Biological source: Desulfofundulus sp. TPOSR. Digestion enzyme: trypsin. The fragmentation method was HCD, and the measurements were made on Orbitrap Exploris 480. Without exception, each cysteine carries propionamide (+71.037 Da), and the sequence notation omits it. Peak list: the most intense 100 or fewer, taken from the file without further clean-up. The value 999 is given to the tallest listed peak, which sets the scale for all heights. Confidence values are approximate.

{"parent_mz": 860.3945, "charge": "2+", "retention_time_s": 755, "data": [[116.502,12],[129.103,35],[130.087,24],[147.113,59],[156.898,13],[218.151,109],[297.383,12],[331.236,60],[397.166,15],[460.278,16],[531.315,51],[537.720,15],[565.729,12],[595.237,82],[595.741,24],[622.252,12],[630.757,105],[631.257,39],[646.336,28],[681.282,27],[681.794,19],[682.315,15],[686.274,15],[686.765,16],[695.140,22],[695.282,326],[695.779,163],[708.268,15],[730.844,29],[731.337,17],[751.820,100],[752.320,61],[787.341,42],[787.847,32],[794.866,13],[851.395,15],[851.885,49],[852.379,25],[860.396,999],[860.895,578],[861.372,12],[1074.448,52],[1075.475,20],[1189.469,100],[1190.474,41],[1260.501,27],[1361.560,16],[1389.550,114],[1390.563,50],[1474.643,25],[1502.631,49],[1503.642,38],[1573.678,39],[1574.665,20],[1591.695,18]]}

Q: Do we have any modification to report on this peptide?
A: Negative.

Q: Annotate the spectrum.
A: 147.113 -> y1 +K; 218.151 -> y2 +A; 331.236 -> y3 +L; 460.278 -> y4 +E; 531.315 -> y5 +A; 646.336 -> y6 +D; 730.844 -> y12(2+); 794.866 -> y13(2+) +Q; 397.166 -> b3 +MQH; 682.315 -> b5 +ER; 1074.448 -> b8 +NYD; 537.720 -> b8(2+); 1189.469 -> b9 +D; 595.237 -> b9(2+); 1260.501 -> b10 +A; 630.757 -> b10(2+); 1389.550 -> b11 +E; 695.282 -> b11(2+); 1502.631 -> b12 +L; 751.820 -> b12(2+); 1573.678 -> b13 +A; 787.341 -> b13(2+); 129.103 -> y1-18; 130.087 -> y1-17; 622.252 -> b10-17(2+); 686.274 -> b11-18(2+); 686.765 -> b11-17(2+); 1361.560 -> a11; 1474.643 -> a12; 851.395 -> p-18(2+); 851.885 -> p-17(2+); 860.396 -> p(2+); 595.741 -> b9(2+) iso1; 631.257 -> b10(2+) iso1; 695.779 -> b11(2+) iso1; 752.320 -> b12(2+) iso1; 787.847 -> b13(2+) iso1; 852.379 -> p-17(2+) iso1; 860.895 -> p(2+) iso1; 1190.474 -> b9 iso1; 1390.563 -> b11 iso1; 1503.642 -> b12 iso1

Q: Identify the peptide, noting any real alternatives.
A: MQHERNYDDAELAK (0.99)

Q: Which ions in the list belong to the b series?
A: b3, b5, b8, b9, b10, b11, b12 and b13.

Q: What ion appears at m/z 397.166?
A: The ion b3 accounts for m/z 397.166: the first 3 residues (MQH), charge 1+.

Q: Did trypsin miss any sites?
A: The missed-cleavage count is 1, with no cut after R5.